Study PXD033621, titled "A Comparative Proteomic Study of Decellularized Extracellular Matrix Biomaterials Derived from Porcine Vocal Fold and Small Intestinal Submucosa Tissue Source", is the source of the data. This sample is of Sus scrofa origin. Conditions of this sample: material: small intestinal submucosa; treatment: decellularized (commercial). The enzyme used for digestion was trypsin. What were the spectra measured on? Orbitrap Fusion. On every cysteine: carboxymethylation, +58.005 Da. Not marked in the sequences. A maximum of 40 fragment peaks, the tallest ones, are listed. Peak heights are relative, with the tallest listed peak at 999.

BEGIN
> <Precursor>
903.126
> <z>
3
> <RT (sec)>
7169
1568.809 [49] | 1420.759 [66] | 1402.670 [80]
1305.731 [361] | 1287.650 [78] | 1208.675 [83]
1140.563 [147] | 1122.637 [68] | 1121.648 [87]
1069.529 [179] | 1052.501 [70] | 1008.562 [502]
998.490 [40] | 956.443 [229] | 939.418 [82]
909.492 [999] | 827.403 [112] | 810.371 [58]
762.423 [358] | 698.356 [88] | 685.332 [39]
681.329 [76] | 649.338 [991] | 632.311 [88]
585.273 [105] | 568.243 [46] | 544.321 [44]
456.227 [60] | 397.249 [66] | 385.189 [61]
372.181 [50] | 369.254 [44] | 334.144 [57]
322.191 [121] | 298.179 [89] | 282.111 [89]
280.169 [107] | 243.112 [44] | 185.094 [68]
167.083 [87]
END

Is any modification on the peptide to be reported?
No modifications to list.

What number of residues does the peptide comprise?
Residues: 24.

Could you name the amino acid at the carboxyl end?
That is arginine (R).

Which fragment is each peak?
322.191 [y2 +FR] | 649.338 [y5 +PTE] | 762.423 [y6 +I] | 909.492 [y7 +F] | 1008.562 [y8 +V] | 1121.648 [y9 +L] | 1208.675 [y10 +S] | 1305.731 [y11 +P] | 1420.759 [y12 +D] | 385.189 [b4] | 456.227 [b5 +A] | 585.273 [b6 +E] | 698.356 [b7 +L] | 827.403 [b8 +E] | 956.443 [b9 +E] | 1069.529 [b10 +I] | 1140.563 [b11 +A] | 1287.650 [b12 +F] | 1402.670 [b13 +D] | 632.311 [y5-17] | 568.243 [b6-17] | 681.329 [b7-17] | 810.371 [b8-17] | 939.418 [b9-17] | 1052.501 [b10-17] | 167.083 [internal PS-18] | 185.094 [internal PS] | 243.112 [internal NQ] | 280.169 [internal PSL-18] | 298.179 [internal PSL] | 334.144 [internal AFD] | 372.181 [internal ELE] | 397.249 [internal PSLV] | 544.321 [internal PSLVF]

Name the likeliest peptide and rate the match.
AANQAELEEIAFDPSLVFIPTEFR - firm, 99%

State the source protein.
Collagen alpha-3(VI) chain (A0A8D0SRC2), residues 585 to 608 (not unique: other genes encoding it, 14).